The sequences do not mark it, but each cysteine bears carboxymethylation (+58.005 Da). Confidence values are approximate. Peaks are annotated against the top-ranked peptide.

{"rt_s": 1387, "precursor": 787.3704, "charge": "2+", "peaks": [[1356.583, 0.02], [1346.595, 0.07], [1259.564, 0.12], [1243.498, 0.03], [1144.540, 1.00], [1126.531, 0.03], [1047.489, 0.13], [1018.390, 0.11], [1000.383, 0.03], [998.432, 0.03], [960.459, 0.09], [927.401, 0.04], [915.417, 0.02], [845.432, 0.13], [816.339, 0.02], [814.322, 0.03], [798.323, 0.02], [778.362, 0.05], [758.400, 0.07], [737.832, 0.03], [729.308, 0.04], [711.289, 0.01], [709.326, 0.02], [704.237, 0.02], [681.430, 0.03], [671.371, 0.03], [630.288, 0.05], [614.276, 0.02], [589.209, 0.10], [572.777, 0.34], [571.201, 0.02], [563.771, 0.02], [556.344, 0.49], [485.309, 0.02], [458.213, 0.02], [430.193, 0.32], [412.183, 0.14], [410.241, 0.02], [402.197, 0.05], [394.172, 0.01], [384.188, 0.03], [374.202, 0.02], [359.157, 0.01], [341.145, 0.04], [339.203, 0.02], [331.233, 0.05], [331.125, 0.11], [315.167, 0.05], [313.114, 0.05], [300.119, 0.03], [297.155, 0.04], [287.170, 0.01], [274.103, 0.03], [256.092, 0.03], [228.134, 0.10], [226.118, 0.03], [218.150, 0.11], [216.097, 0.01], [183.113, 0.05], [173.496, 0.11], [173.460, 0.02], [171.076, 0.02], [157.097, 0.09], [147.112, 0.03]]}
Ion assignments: y1 at 147.112 | b2 at 157.097 | internal GAS at 216.097 | y2 at 218.150 | internal PQ at 226.118 | b3 at 228.134 | internal ASD-H2O at 256.092 | internal ASD at 274.103 | a4 at 287.170 | b4-H2O at 297.155 | internal SDP at 300.119 | b4 at 315.167 | internal GASD at 331.125 | y3 at 331.233 | internal PQI at 339.203 | internal DPQ at 341.145 | a5 at 402.197 | internal PQIA at 410.241 | b5-H2O at 412.183 | b5 at 430.193 | y5 at 556.344 | y11-H2O^2 at 563.771 | y11^2 at 572.777 | internal PSDSSD at 589.209 | b7 at 614.276 | y12^2 at 630.288 | y6 at 671.371 | y14^2 at 709.326 | b8-H2O at 711.289 | b8 at 729.308 | y15^2 at 737.832 | y7 at 758.400 | parent-H2O^2 at 778.362 | b9-H2O at 798.323 | b9 at 816.339 | y8 at 845.432 | y9 at 960.459 | b11-H2O at 1000.383 | b11 at 1018.390 | y10 at 1047.489 | y11-H2O at 1126.531 | y11 at 1144.540 | b13 at 1243.498 | y12 at 1259.564 | y13 at 1346.595 | b14 at 1356.583
Plausible peptides: {"VGASDPSDSSDPQIAK": "99%"}
Modified residues: none | Formula: C64H104N18O28 | Monoisotopic mass: 1572.7267 Da | Bonds covered: 14 of 15 | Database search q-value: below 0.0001 | Measured neutral mass: 1572.726 Da | Order not shown by the fragments: P12-Q13

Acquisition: The analysed material came from Sus scrofa. Conditions of this sample: material: vocal fold; treatment: decellularized. Enzymatic digestion was performed using trypsin. The mass spectrometer used for acquisition was Orbitrap Fusion.